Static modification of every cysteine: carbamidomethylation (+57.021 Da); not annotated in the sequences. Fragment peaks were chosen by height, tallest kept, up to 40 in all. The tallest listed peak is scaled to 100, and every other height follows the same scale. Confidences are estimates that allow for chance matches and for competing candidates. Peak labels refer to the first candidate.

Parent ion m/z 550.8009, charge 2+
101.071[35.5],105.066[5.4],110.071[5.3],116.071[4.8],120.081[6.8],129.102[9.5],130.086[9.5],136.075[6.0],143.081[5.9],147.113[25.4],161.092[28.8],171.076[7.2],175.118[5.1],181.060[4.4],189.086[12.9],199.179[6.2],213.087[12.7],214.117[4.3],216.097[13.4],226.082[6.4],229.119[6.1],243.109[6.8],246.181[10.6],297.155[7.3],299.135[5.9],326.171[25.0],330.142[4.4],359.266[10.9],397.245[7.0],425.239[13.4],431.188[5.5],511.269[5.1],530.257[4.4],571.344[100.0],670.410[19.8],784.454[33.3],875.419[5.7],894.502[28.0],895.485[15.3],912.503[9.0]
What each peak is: 147.113 [y(1) +K], 246.181 [y(2) +V], 359.266 [y(3) +L], 571.344 [y(5) +PD], 670.410 [y(6) +V], 784.454 [y(7) +N], 189.086 [b(2) +TS], 431.188 [b(4) +QN], 530.257 [b(5) +V], 129.102 [y(1)-18], 130.086 [y(1)-17], 894.502 [y(8)-18], 895.485 [y(8)-17], 171.076 [b(2)-18], 299.135 [b(3)-18], 161.092 [a(2)], 213.087 [internal-PD], 214.117 [internal-NV], 216.097 [internal-SQ], 229.119 [internal-DL], 243.109 [internal-QN], 326.171 [internal-PDL], 330.142 [internal-SQN], 425.239 [internal-VPDL], 101.071 [imm Q]
Call: TSQNVPDLVK - confident, 99%
Formula: C47H81N13O17
Monoisotopic mass: 1099.5873 Da
Precursor mass error: -0.1 ppm
Bond coverage: 7 of 9
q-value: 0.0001
Protein match: Serotransferrin (tfa, B8JL43)
Species: Danio rerio
Neutral mass: 1099.587 Da

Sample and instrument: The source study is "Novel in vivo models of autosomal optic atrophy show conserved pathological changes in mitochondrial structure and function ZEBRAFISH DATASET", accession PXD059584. organism=Danio rerio. Recorded for this sample: material: larval heads. The protease here was trypsin. Mass spectrometer: Q Exactive. The software merged each recognised isotope cluster into one peak at charge 1.